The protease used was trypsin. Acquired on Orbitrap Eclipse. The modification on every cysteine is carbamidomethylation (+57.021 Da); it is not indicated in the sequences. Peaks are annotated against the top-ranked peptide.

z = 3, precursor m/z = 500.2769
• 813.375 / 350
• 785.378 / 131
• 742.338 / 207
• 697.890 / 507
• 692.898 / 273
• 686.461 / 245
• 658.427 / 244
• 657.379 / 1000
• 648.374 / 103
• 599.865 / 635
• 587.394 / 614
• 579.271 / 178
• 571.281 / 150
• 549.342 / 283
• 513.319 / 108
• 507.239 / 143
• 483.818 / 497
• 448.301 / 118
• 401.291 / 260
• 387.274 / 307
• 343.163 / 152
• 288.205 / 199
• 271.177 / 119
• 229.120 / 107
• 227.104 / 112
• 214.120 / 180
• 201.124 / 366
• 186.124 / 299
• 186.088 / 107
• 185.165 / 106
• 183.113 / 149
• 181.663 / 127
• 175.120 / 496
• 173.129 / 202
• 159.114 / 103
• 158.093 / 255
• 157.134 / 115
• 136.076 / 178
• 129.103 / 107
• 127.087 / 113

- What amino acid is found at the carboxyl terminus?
  Arginine, symbol R.

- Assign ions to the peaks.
  y1 +R at 175.120 | y4 +PLQ at 513.319 | y7 2+ +ILR at 448.301 | y8 2+ +A at 483.818 | y9 2+ +M at 549.342 | y10 2+ +T at 599.865 | y11 2+ +D at 657.379 | y12 2+ +A at 692.898 | b2 +NA at 186.088 | y11-H2O 2+ at 648.374 | a2 at 158.093

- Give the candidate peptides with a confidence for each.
  NADTMAILRPLQR
Estimated probability: 0.99

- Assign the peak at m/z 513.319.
  The ion observed at m/z 513.319 is y4. It represents the last 4 residues (PLQR), charge 1+.

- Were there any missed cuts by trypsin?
  It has none.

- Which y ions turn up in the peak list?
  y1, y4, y7, y8, y9, y10, y11 and y12.

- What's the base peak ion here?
  The identity of the m/z 657.379 peak is y11 2+: the last 11 residues (DTMAILRPLQR), charge 2+.